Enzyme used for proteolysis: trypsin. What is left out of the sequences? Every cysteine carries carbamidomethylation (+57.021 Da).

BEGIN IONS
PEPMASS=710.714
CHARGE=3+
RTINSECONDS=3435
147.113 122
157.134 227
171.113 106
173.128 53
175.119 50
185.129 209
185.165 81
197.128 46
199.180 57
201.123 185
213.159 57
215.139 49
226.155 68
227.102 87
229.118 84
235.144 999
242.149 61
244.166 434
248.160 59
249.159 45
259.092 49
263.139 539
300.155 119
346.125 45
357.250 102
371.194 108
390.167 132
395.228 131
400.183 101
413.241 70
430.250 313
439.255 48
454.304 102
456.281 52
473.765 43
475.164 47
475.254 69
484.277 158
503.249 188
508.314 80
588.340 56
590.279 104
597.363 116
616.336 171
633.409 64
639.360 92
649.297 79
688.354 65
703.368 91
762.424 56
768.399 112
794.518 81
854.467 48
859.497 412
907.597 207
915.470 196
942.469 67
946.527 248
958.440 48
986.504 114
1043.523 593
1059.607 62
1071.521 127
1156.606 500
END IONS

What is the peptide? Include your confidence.
ALADLITDEELSPEYIIPK
Conf.: secure
Not ruled out: none close

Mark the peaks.
244.166 y2, 859.497 y7, 430.250 y7++, 946.527 y8, 157.134 a2, 185.129 b2, 503.249 int. PEYI, 616.336 int. PEYII, 484.277 b5, 390.167 int. PEY, 1071.521 b10, 147.113 y1, 300.155 int. LAD, 597.363 b6, 371.194 b4, 357.250 y3, 413.241 int. LADL, 226.155 y2-H2O, 942.469 b9, 1059.607 y9, 456.281 a5, 475.164 int. TDEE, 346.125 int. TDE, 473.765 y8++
Probably co-isolated: YVIGAFEMLFTK/2 at m/z 709.87, with 248.160 y2, 263.139 b2, 395.228 y3, 508.314 y4, 768.399 y6, 915.470 y7, 986.504 y8, 1043.523 y9, 1156.606 y10